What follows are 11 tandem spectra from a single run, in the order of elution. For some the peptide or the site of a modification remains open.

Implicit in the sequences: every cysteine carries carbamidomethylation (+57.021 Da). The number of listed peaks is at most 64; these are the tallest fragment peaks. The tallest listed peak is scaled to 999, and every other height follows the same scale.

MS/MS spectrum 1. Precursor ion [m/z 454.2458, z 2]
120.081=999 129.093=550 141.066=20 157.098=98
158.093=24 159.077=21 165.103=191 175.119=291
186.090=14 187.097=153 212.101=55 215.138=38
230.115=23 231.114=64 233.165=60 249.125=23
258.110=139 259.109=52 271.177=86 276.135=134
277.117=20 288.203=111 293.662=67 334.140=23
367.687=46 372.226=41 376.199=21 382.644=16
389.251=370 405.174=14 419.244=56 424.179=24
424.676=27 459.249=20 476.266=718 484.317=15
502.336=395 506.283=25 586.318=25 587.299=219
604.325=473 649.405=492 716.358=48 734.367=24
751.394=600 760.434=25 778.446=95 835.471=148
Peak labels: 120.081 imm. F, 157.098 b2, 158.093 y1-NH3, 175.119 y1, 271.177 y2-NH3, 276.135 internal FQ, 288.203 y2, 367.687 y6-NH3^2, 376.199 y6^2, 419.244 y3, 476.266 y4, 587.299 y5-NH3, 604.325 y5, 734.367 y6-NH3, 751.394 y6
Suggested sequence: GVFQGMIR
Certainty: 99%
Looks chimeric with: AGEFITLR (2+, m/z 453.76): 258.110 b3, 389.251 y3, 502.336 y4, 649.405 y5, 778.446 y6, 835.471 y7

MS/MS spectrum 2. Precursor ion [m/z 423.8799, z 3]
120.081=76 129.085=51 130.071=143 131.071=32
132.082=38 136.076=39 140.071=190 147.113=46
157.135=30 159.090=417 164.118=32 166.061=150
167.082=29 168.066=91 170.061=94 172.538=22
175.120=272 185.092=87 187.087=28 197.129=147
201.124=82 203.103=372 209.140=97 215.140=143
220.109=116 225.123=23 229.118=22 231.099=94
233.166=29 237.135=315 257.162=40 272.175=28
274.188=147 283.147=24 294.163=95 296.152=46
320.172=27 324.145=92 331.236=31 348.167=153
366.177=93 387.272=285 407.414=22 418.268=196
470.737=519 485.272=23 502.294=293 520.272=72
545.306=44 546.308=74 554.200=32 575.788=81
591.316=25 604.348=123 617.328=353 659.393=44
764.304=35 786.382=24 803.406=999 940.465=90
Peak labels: 129.085 y2-NH3^2, 159.090 imm. W, 175.120 y1, 201.124 internal EV-CO, 203.103 a2, 209.140 internal VH-CO, 229.118 internal EV, 231.099 b2, 237.135 internal VH, 257.162 y2-NH3, 274.188 y2, 296.152 internal HW-CO, 324.145 internal HW, 348.167 internal EVH-H2O, 366.177 internal EVH, 387.272 y3, 470.737 y7^2, 485.272 y4-NH3, 520.272 y8^2, 554.200 internal HWDD, 575.788 y9-H2O^2, 617.328 y5, 786.382 y6-NH3, 803.406 y6, 940.465 y7
Suggested sequence: TEVHWDDLVR
Certainty: 99%

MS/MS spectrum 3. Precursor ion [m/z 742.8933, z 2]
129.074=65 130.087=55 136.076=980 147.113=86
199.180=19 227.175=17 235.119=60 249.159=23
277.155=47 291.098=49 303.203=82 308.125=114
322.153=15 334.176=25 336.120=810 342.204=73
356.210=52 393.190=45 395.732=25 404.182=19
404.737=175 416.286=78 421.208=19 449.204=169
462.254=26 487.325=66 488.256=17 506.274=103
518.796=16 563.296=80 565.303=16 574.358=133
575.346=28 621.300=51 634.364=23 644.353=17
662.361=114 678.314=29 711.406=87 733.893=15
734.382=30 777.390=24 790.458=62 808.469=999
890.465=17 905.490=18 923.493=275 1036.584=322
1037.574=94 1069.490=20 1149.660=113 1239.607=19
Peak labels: 130.087 y1-NH3, 136.076 imm. Y, 147.113 y1, 199.180 internal LL-CO, 227.175 internal LL, 235.119 internal PH, 249.159 internal YL-CO, 277.155 internal YL, 303.203 y3, 308.125 a3, 322.153 internal PHS, 334.176 internal GYL, 336.120 b3, 342.204 internal LLD, 356.210 y7^2, 393.190 internal PHSA, 395.732 y8-H2O^2, 404.737 y8^2, 416.286 y4, 421.208 a4, 449.204 b4, 462.254 y9^2, 487.325 y5, 506.274 internal PHSAI, 518.796 y10^2, 563.296 internal PHSAIG, 574.358 y6, 575.346 y11^2, 711.406 y7, 733.893 prec-H2O^2, 734.382 prec-NH3^2, 790.458 y8-H2O, 808.469 y8, 905.490 y9-H2O, 923.493 y9, 1036.584 y10, 1069.490 b10, 1149.660 y11, 1239.607 b12
Suggested sequence: DGYLLDPHSAIGVK
Certainty: 99%

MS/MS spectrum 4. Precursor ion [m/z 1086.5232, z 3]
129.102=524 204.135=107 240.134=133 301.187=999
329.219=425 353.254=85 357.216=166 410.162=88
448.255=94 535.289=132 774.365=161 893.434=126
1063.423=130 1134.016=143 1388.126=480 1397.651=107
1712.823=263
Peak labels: 129.102 y1-H2O, 204.135 y2, 240.134 b3-H2O, 301.187 y3, 329.219 a4, 357.216 b4, 448.255 y4, 535.289 y5, 893.434 y8, 1397.651 y12
Suggested sequence: VTGVKPGFNHHEENGVSAFEEVTEQSFPGK
Certainty: 60%

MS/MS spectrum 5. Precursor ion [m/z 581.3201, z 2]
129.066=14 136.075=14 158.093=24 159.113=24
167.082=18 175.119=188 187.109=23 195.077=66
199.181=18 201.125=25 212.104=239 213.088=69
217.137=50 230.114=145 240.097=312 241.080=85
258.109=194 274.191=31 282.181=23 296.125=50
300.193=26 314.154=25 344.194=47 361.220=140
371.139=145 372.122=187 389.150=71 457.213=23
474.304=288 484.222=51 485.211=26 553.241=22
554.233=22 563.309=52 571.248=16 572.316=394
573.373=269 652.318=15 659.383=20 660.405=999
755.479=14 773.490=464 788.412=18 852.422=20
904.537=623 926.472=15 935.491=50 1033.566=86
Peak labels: 158.093 y1-NH3, 159.113 internal SV-CO, 175.119 y1, 187.109 internal SV, 201.125 internal LS, 230.114 a2, 240.097 b2-H2O, 241.080 b2-NH3, 258.109 b2, 274.191 y2, 282.181 internal LSV-H2O, 300.193 internal LSV, 344.194 y3-NH3, 361.220 y3, 371.139 b3-H2O, 372.122 b3-NH3, 389.150 b3, 474.304 y4, 484.222 b4-H2O, 485.211 b4-NH3, 572.316 prec-H2O^2, 573.373 y5, 660.405 y6, 755.479 y7-H2O, 773.490 y7, 904.537 y8, 1033.566 y9
Suggested sequence: QEMLSVLSVR
Certainty: 99%

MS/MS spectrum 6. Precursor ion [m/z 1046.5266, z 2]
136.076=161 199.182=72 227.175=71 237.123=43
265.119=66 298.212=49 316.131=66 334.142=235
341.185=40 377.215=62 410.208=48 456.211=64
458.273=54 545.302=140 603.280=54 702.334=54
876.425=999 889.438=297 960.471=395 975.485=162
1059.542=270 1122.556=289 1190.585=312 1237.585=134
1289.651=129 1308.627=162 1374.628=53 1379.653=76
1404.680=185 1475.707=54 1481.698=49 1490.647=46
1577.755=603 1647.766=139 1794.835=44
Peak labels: 199.182 a2, 227.175 b2, 298.212 b3, 458.273 y4, 545.302 y5, 889.438 y9, 960.471 y10, 1059.542 y11, 1190.585 y12, 1289.651 y13, 1404.680 y14, 1475.707 y15, 1647.766 y17, 1794.835 y18
Suggested sequence: LIAFGDADVMVAGGTESPVSR
Certainty: 99%
Looks chimeric with: YTSYPTAADFVPVGMDTTR (2+, m/z 1046.49): 265.119 b2, 377.215 y3, 876.425 y8, 1122.556 y10, 1237.585 y11, 1308.627 y12, 1379.653 y13, 1577.755 y15

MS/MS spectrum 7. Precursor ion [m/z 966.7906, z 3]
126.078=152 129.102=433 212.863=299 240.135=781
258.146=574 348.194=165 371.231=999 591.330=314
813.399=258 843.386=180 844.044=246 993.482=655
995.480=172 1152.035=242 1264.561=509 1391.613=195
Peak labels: 240.135 b2-H2O, 258.146 b2, 371.231 b3, 591.330 y5, 843.386 y22^3, 993.482 y9, 1264.561 y22^2
Suggested sequence: EKLPEGFQSSEYLMEHGMVDMVVSR
Certainty: 60%

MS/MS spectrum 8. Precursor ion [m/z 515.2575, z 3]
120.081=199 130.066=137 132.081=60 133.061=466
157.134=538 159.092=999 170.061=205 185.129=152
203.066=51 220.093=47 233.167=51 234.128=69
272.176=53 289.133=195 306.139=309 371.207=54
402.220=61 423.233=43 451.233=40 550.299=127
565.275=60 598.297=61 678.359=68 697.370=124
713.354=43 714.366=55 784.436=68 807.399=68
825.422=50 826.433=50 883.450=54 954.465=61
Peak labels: 120.081 imm. F, 133.061 y1, 157.134 a2, 159.092 imm. W, 185.129 b2, 203.066 y2-NH3, 220.093 y2, 371.207 b3, 451.233 internal LEAH
Suggested sequence: ALWFLEAHVQESN
Certainty: 90%

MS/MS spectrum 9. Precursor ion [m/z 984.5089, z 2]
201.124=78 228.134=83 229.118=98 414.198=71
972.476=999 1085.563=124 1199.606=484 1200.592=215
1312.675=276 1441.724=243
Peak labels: 201.124 a2, 228.134 internal NL, 229.118 b2, 414.198 b4, 972.476 y8, 1085.563 y9, 1199.606 y10, 1312.675 y11, 1441.724 y12
Suggested sequence: DLANLEINLPSLNEQER
Certainty: 90%

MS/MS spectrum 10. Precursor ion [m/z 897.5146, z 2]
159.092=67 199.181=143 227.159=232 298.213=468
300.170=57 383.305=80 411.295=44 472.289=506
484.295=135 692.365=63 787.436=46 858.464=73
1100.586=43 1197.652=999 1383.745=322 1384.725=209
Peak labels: 159.092 imm. W, 199.181 a2, 298.213 b3, 300.170 internal IW, 411.295 b4, 472.289 y4, 484.295 internal IAIW, 692.365 y12^2, 787.436 y7, 858.464 y8, 1100.586 y10, 1197.652 y11, 1383.745 y12
Suggested sequence: LIAIWPELASIDPVTR
Certainty: 90%

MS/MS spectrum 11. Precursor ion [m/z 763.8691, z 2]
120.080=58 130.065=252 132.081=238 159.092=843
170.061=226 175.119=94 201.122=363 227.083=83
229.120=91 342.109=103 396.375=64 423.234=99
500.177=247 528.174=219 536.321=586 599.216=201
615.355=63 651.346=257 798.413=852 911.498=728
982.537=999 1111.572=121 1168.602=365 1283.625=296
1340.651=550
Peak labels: 120.080 imm. F, 159.092 imm. W, 175.119 y1, 201.122 internal DL-CO, 229.120 internal DL, 423.234 y3, 536.321 y4, 651.346 y5, 798.413 y6, 911.498 y7, 982.537 y8, 1111.572 y9, 1168.602 y10, 1283.625 y11, 1340.651 y12
Suggested sequence: WGDGEALFDLFTR
Certainty: 99%

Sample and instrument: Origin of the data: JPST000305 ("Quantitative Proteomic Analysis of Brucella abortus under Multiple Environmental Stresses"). The sample originates from Brucella abortus. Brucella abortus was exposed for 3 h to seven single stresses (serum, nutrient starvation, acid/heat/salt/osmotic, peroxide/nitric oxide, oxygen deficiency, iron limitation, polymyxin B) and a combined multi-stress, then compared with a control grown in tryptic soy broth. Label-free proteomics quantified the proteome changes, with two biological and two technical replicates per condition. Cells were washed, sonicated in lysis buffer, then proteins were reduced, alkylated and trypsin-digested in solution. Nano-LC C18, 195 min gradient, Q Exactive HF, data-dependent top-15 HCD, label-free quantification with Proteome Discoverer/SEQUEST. Conditions of this sample: strain: 104-M; material: cells. Digested with trypsin.